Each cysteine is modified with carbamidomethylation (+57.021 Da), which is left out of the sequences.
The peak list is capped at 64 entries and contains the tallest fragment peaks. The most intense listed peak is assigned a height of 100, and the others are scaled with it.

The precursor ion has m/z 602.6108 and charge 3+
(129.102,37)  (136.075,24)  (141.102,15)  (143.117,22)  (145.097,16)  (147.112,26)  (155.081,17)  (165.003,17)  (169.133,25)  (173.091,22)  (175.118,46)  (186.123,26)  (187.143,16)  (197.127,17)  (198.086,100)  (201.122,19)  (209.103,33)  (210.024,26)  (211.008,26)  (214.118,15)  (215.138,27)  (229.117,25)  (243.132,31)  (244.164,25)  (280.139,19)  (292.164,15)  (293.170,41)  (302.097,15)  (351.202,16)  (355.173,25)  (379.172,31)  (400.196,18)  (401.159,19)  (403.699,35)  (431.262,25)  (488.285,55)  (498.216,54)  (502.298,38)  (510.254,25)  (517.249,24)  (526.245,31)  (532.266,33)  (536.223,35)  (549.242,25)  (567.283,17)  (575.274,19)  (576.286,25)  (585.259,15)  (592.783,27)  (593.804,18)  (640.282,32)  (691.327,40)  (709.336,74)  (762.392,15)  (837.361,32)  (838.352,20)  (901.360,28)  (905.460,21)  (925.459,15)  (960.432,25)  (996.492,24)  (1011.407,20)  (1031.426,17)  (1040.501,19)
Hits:
1) VYHHTAPVNM[Oxidation]NFGM[Oxidation]R (99%)
PTMs: oxidation on M10 and oxidation on M14 | Precursor error: -1.8 ppm | Matched intensity: 30% | Bonds covered: 9 of 14 | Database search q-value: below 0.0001
Explained peaks: 709.336 b6, 175.118 y1, 691.327 b6-H2O, 403.699 b7²⁺, 640.282 y5, 837.361 y7-CH4SO, 526.245 y4, 379.172 y3, 901.360 y7, 510.254 b9²⁺, 576.286 y5-CH4SO, 549.242 y9²⁺, 355.173 b6²⁺, 136.075 immonium Y, 905.460 b8, 400.196 b3

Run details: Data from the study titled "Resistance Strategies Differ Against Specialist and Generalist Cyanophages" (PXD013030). Sample conditions: organism: Synechococcus; treatment: cyanophage infection. Proteins were cut into peptides with trypsin. Data were collected with HCD fragmentation on Q Exactive.